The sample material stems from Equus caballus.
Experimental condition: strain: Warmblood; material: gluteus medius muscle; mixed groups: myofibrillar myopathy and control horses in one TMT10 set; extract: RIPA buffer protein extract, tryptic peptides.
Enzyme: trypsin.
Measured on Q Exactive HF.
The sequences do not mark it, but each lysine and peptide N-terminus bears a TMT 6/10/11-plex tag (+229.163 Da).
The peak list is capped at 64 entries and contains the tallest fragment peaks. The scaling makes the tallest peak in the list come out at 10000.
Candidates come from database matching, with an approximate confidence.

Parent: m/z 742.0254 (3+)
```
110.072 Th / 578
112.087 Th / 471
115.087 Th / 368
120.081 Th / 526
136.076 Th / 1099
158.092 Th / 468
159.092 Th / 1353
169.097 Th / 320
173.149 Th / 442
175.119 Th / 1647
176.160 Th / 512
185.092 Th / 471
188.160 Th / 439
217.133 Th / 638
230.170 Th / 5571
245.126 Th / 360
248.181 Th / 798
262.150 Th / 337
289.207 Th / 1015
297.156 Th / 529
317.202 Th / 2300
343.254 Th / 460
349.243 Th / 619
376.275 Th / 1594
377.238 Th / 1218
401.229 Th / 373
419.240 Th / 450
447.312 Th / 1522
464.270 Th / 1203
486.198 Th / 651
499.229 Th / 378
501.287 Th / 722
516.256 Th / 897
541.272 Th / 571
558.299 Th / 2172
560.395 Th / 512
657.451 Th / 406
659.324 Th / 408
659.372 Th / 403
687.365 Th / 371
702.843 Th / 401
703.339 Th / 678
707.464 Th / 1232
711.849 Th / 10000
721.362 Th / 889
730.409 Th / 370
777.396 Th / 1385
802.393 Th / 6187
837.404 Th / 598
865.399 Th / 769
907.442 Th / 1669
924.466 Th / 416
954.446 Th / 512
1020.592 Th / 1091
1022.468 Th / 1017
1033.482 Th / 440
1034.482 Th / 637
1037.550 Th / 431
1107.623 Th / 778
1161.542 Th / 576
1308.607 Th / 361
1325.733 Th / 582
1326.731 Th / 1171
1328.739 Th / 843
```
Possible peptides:
- SPSWDPFRDWYPAQSR, 99%
Modified residues: only the fixed ones | Explained intensity: 68% | Protein match: Heat shock protein beta-1 (HSPB1, A0A3Q2GTN6) | Residues: 13-28 | Species: Equus caballus | Residues whose order the peaks leave open: P2-S3, P6-R8, P12-Q14
Assigned peaks:
  711.849 y11++
  802.393 b5+
  230.170 intact tag
  317.202 b1+
  558.299 y5+
  907.442 y7+
  175.119 y1+
  159.092 immonium W
  136.076 immonium Y
  1022.468 y8+
  289.207 a1+
  516.256 DPFR internal
  721.362 y6+
  865.399 PFRDWY internal
  501.287 b3+
  703.339 y11-H2O++ isotope
  486.198 PSWD internal
  1161.542 y9-NH3+
  541.272 y5-NH3+
  297.156 PAQ internal
  120.081 immonium F
  954.446 y15++
  112.087 immonium R-NH3
  185.092 PS internal
  158.092 y1-NH3+
  659.324 b9++
  659.372 a4+
  702.843 y11-H2O++
  401.229 PFR internal
  687.365 b4+
  1308.607 y10-NH3+
  245.126 y2-NH3+
  262.150 y2+
  169.097 PA internal